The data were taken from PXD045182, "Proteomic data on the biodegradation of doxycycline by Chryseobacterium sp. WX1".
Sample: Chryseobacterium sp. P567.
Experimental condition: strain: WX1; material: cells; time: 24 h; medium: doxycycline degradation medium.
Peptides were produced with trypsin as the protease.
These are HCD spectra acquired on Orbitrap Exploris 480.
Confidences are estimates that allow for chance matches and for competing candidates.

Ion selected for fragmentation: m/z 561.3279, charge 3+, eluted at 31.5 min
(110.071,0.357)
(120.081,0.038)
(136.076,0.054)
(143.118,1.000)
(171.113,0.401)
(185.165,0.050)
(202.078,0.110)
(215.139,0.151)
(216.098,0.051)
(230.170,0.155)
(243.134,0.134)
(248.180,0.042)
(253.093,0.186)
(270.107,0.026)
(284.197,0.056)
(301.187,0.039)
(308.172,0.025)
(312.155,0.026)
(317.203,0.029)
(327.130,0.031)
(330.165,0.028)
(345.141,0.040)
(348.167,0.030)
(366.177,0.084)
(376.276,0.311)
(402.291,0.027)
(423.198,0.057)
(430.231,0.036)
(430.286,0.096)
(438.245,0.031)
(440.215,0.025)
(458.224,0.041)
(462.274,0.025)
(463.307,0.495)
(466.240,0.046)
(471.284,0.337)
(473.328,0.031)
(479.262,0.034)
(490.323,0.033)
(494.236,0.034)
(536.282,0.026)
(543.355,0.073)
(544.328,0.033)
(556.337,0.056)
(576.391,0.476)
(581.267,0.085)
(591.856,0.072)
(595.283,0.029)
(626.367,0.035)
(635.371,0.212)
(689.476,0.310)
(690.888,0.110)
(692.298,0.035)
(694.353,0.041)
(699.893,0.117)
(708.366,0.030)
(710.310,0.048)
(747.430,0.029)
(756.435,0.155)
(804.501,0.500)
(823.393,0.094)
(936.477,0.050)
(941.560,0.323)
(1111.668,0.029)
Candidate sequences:
1. AVLESAGIHDILSK[+229.1629]: 99%
Mods: a TMT 6/10/11-plex tag on K14
Chemical formula: C72[13C]4H129N18[15N]O23
Calculated monoisotopic mass: 1680.9613 Da
Explained intensity: 82%
Cleavages seen: 11 of 13
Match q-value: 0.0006
Interpreted peaks: 376.276 y1 | 463.307 y2 | 576.391 y3 | 689.476 y4 | 804.501 y5 | 941.560 y6 | 471.284 y6++ | 1111.668 y8 | 556.337 y8++ | 591.856 y9++ | 635.371 y10++ | 699.893 y11++ | 756.435 y12++ | 171.113 b2 | 284.197 b3 | 462.274 y6-H2O++ | 626.367 y10-H2O++ | 690.888 y11-H2O++ | 747.430 y12-H2O++ | 143.118 a2 | 215.139 internal-LE-CO | 216.098 internal-SAG | 243.134 internal-LE | 253.093 internal-HD | 308.172 internal-GIH | 312.155 internal-LES-H2O | 330.165 internal-LES | 345.141 internal-ESAG | 366.177 internal-IHD | 423.198 internal-GIHD | 479.262 internal-IHDI | 110.071 immonium H | 230.170 tag ion